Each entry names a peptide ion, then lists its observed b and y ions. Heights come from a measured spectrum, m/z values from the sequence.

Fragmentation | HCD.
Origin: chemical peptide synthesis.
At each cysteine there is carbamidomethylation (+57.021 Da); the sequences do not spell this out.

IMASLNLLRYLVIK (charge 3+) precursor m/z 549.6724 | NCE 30
147.1128 (rel. 100) [y1]; 245.1318 (rel. 120) [b2]; 260.1969 (rel. 120) [y2];
359.2653 (rel. 30) [y3]; 566.3661 (rel. 20) [y9^2]; 622.9081 (rel. 40) [y10^2];
666.4241 (rel. 150) [y11^2]; 701.9427 (rel. 999) [y12^2]; 767.4629 (rel. 480) [y13^2];
904.5978 (rel. 20) [y7]; 1017.6819 (rel. 10) [y8]; 1131.7249 (rel. 20) [y9];
1175.6605 (rel. 20) [b10]; 1387.8130 (rel. 20) [b12]

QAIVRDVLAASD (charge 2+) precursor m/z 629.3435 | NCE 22
134.0448 (rel. 60) [y1]; 200.1030 (rel. 150) [b2]; 221.0768 (rel. 999) [y2];
292.1139 (rel. 470) [y3]; 313.1870 (rel. 110) [b3]; 363.1510 (rel. 340) [y4];
391.7296 (rel. 20) [b7^2]; 412.2554 (rel. 40) [b4]; 448.2716 (rel. 140) [b8^2];
476.2351 (rel. 160) [y5]; 483.7902 (rel. 759) [b9^2]; 519.3087 (rel. 959) [b10^2];
529.7957 (rel. 10) [y10^2]; 562.8248 (rel. 599) [b11^2]; 568.3566 (rel. 30) [b5];
575.3035 (rel. 20) [y6]; 683.3835 (rel. 20) [b6]; 782.4519 (rel. 150) [b7];
846.4316 (rel. 50) [y8]; 895.5359 (rel. 380) [b8]; 945.5000 (rel. 130) [y9];
966.5731 (rel. 490) [b9]; 1037.6102 (rel. 519) [b10]; 1058.5841 (rel. 110) [y10];
1129.6212 (rel. 20) [y11]

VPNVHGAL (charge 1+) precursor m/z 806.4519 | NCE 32
197.1284 (rel. 70) [b2]; 260.1605 (rel. 20) [y3]; 311.1714 (rel. 500) [b3];
397.2194 (rel. 999) [y4]; 410.2398 (rel. 320) [b4]; 496.2878 (rel. 170) [y5];
547.2987 (rel. 420) [b5]; 604.3202 (rel. 250) [b6]; 610.3307 (rel. 80) [y6];
675.3573 (rel. 300) [b7]; 707.3835 (rel. 380) [y7]

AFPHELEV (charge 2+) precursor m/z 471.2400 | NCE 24
118.0863 (rel. 340) [y1]; 219.1128 (rel. 350) [b2]; 247.1288 (rel. 40) [y2];
348.1792 (rel. 20) [b6^2]; 360.2129 (rel. 10) [y3]; 362.1872 (rel. 40) [y6^2];
412.7005 (rel. 90) [b7^2]; 435.7214 (rel. 50) [y7^2]; 453.2245 (rel. 40) [b4];
489.2555 (rel. 10) [y4]; 582.2671 (rel. 60) [b5]; 695.3511 (rel. 160) [b6];
723.3672 (rel. 999) [y6]; 824.3937 (rel. 500) [b7]; 870.4356 (rel. 30) [y7]

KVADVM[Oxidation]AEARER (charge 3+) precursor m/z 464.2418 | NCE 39
175.1190 (rel. 999) [y1]; 228.1707 (rel. 143) [b2]; 266.1535 (rel. 904) [y4^2];
304.1616 (rel. 190) [y2]; 330.6729 (rel. 95) [b6^2]; 366.1915 (rel. 333) [b7^2];
414.2347 (rel. 143) [b4]; 439.7111 (rel. 95) [y7^2]; 460.2627 (rel. 48) [y3];
489.2453 (rel. 524) [y8^2]; 513.3031 (rel. 95) [b5]; 531.2997 (rel. 285) [y4];
546.7587 (rel. 143) [y9^2]; 582.2773 (rel. 761) [y10^2]; 631.8115 (rel. 333) [y11^2];
660.3423 (rel. 143) [y5]; 731.3795 (rel. 238) [y6]

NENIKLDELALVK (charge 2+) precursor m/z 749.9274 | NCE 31
147.1128 (rel. 579) [y1]; 244.0928 (rel. 999) [b2]; 246.1812 (rel. 629) [y2];
358.1357 (rel. 789) [b3]; 359.2653 (rel. 250) [y3]; 430.3024 (rel. 190) [y4];
471.2198 (rel. 380) [b4]; 478.7378 (rel. 70) [b8^2]; 514.8212 (rel. 140) [y9^2];
535.2798 (rel. 220) [b9^2]; 543.3865 (rel. 130) [y5]; 570.7984 (rel. 300) [b10^2];
627.3405 (rel. 60) [b11^2]; 628.3846 (rel. 380) [y11^2]; 672.4291 (rel. 170) [y6];
676.8746 (rel. 30) [b12^2]; 692.9059 (rel. 160) [y12^2]; 712.3988 (rel. 150) [b6];
787.4560 (rel. 380) [y7]; 827.4258 (rel. 120) [b7]; 900.5400 (rel. 749) [y8];
956.4683 (rel. 190) [b8]; 1028.6350 (rel. 889) [y9]; 1069.5524 (rel. 140) [b9];
1140.5895 (rel. 529) [b10]; 1253.6736 (rel. 250) [b11]; 1255.7620 (rel. 150) [y11];
1352.7421 (rel. 70) [b12]